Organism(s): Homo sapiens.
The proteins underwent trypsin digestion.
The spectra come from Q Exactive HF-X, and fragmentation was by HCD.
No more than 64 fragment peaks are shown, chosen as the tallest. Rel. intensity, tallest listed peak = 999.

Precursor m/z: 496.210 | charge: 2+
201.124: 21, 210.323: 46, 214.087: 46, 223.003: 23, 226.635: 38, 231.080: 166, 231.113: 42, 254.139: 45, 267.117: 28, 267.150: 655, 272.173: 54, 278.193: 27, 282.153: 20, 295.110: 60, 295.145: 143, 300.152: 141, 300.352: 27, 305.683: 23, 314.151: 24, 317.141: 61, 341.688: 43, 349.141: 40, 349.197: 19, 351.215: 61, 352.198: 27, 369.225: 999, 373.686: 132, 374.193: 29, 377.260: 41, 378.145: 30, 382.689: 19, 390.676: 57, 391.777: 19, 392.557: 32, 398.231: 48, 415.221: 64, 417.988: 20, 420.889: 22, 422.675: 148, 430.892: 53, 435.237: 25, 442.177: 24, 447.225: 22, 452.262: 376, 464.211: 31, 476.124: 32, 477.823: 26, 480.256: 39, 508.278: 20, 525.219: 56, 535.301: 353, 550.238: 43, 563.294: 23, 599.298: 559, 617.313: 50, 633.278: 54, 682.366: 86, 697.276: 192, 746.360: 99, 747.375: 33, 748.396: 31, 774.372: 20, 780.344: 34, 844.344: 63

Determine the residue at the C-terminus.
Arginine, symbol R.

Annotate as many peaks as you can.
226.635 [y4-H3PO4++], 267.117 [int. FM[+15.9949]-CO], 267.150 [a2], 272.173 [y2], 295.110 [int. FM[+15.9949]], 295.145 [b2], 300.152 [y5-H3PO4++], 317.141 [y5-CH4SO++], 349.141 [y5++], 351.215 [y3-H2O], 352.198 [y3-NH3], 369.225 [y3], 373.686 [y6-H3PO4++], 390.676 [y6-CH4SO++], 422.675 [y6++], 442.177 [b3], 447.225 [p-H3PO4++], 452.262 [y4-H3PO4], 464.211 [p-CH4SO++], 476.124 [int. FM[+15.9949]T[+79.9663]], 525.219 [b4-H3PO4], 550.238 [y4], 599.298 [y5-H3PO4], 633.278 [y5-CH4SO], 697.276 [y5], 746.360 [y6-H3PO4], 780.344 [y6-CH4SO], 844.344 [y6]

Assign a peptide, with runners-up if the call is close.
FFM[+15.9949]T[+79.9663]PPR
Conf.: very strong
Competing matches: nothing close

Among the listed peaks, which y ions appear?
y2, y3, y4, y5 and y6.